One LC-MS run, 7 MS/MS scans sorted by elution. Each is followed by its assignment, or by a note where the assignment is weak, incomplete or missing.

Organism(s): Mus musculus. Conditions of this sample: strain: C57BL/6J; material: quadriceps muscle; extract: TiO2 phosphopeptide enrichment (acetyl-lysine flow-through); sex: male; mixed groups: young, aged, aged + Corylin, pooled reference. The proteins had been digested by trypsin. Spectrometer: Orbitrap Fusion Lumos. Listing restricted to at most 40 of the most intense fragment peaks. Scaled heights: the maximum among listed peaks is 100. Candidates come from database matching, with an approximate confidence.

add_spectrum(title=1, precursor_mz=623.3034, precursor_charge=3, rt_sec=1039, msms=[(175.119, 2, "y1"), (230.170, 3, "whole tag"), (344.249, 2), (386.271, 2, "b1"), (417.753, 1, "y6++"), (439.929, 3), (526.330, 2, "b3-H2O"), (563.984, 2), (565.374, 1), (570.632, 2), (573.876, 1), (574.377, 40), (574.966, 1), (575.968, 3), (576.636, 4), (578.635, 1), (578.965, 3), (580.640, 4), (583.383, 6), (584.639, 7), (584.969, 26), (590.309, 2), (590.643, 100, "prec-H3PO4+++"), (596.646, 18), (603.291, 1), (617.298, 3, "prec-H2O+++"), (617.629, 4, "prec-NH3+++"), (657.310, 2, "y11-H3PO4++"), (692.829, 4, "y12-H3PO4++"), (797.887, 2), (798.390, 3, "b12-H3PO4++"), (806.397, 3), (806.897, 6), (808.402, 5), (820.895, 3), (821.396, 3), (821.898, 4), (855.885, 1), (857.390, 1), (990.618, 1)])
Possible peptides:
1) (+229.16)-RASC(+45.99)SSS(+79.97)TGGSK(+229.16)R	25%
2) (+229.16)-RASC(+45.99)SS(+79.97)STGGSK(+229.16)R	20%
3) (+229.16)-RAS(+79.97)C(+45.99)SSSTGGSK(+229.16)R	15%
4) (+229.16)-RASC(+45.99)S(+79.97)SSTGGSK(+229.16)R	15%
5) something else	25%
Too few site-determining ions to place the modification firmly.

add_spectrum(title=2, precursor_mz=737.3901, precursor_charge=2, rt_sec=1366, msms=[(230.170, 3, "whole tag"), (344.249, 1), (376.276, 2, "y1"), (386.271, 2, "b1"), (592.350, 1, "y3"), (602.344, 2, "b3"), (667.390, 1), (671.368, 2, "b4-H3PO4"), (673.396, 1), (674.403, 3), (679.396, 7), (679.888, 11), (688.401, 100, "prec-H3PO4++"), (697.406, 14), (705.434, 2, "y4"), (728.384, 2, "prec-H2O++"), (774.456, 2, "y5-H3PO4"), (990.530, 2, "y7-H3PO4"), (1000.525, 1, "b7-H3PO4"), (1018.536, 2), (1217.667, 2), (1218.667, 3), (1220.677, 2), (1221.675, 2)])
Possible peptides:
1) (+229.16)-RSES(+79.97)LSEK(+229.16)	98%
Modified residues: a TMT 6/10/11-plex tag on the N-terminus, phosphorylation on S4 and a TMT 6/10/11-plex tag on K8; Source protein: Synaptopodin-2 (Synpo2, Q91YE8)

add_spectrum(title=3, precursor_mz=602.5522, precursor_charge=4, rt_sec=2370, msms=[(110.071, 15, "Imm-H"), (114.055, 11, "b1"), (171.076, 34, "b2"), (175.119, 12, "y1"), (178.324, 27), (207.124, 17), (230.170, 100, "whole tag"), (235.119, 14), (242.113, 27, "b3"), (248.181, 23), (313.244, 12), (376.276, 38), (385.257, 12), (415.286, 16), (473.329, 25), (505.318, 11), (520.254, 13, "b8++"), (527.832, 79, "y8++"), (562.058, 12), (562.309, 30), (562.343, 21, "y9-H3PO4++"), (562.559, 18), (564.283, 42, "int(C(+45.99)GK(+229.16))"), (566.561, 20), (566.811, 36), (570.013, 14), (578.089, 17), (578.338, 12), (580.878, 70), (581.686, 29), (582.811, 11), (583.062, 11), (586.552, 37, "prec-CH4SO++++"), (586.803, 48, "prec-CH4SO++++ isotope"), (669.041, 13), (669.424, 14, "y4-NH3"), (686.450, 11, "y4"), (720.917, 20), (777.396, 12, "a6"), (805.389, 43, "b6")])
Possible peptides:
1) (+42.01)-AGAC(+45.99)GK(+229.16)PHM(+15.99)S(+79.97)PASLPGK(+229.16)R	98%
Modified residues: acetylation on the N-terminus, methylthio (MMTS) blocking on C4, a TMT 6/10/11-plex tag on K6, oxidation on M9, phosphorylation on S10 and a TMT 6/10/11-plex tag on K17; Source protein: Ribosome biogenesis protein BOP1 (Bop1, P97452)

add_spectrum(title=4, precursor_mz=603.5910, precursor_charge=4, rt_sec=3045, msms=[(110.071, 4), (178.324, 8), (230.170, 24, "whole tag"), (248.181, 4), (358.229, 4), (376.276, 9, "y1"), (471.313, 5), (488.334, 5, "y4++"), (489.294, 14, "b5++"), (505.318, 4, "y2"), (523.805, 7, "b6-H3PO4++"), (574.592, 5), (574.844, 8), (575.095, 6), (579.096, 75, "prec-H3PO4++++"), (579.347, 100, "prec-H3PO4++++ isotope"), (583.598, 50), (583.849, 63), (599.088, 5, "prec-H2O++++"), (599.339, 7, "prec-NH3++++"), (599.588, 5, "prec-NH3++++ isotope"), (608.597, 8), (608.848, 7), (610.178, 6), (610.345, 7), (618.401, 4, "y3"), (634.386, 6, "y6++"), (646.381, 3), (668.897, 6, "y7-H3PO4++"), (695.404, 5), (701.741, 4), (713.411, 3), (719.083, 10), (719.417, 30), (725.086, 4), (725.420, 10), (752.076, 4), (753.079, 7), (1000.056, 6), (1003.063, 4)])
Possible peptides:
1) (+229.16)-FGK(+229.16)ADS(+79.97)YEK(+229.16)LEK(+229.16)	99%
Modified residues: a TMT 6/10/11-plex tag on the N-terminus, a TMT 6/10/11-plex tag on K3, phosphorylation on S6, a TMT 6/10/11-plex tag on K9 and a TMT 6/10/11-plex tag on K12; Source protein: Cyclin-dependent kinase 14 (Cdk14, O35495)

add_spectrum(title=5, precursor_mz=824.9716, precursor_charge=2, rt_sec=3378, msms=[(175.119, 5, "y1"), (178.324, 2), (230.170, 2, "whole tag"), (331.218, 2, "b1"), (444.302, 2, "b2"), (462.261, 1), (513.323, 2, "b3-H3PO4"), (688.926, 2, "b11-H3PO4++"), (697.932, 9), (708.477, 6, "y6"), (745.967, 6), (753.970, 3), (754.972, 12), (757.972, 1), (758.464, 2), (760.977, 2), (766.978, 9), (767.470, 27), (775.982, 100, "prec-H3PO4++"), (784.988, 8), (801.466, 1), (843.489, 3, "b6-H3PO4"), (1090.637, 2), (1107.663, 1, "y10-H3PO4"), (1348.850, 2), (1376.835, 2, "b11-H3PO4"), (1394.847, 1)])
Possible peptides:
1) (+229.16)-TLS(+79.97)SSRPPLLLR	55%
2) (+229.16)-TLSS(+79.97)SRPPLLLR	15%
3) (+229.16)-TLSSS(+79.97)RPPLLLR	15%
Too few site-determining ions to place the modification firmly.
Source protein: Eukaryotic elongation factor 2 kinase (Eef2k, O08796)

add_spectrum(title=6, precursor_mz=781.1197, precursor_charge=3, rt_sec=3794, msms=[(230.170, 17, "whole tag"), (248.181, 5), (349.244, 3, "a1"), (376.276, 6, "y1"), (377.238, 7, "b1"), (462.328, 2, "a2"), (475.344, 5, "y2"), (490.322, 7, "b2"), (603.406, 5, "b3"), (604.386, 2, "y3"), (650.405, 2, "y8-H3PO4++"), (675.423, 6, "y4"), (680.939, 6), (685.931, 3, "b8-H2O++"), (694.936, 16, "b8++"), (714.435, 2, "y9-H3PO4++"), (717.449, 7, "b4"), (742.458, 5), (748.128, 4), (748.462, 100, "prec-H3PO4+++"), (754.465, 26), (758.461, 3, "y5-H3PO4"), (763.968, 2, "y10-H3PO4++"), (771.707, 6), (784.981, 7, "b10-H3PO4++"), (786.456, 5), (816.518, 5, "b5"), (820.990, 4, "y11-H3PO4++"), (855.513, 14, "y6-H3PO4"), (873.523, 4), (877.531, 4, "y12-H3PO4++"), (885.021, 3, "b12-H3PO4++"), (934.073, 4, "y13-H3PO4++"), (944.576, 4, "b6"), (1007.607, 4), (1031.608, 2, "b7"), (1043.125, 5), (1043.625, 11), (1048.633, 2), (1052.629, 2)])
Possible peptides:
1) (+229.16)-FILNVQSK(+229.16)PT(+79.97)AEVK(+229.16)	80%
2) (+229.16)-FILNVQS(+79.97)K(+229.16)PTAEVK(+229.16)	15%
Too few site-determining ions to place the modification firmly.
Source protein: Titin (Ttn, A2ASS6)

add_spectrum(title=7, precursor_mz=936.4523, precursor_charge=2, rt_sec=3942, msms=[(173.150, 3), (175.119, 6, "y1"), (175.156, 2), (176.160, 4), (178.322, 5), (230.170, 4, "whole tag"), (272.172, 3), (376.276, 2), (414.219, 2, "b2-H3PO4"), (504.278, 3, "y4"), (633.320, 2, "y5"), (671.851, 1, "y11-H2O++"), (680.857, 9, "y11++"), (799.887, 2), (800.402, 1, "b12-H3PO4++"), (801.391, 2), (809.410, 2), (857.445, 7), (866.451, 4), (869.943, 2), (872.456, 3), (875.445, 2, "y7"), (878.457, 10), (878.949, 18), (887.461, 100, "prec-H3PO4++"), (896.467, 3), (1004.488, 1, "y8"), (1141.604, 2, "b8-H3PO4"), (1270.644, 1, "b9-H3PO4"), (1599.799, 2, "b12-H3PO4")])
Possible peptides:
1) (+229.16)-S(+79.97)DLSRELEEISER	75%
2) (+229.16)-SDLS(+79.97)RELEEISER	20%
Too few site-determining ions to place the modification firmly.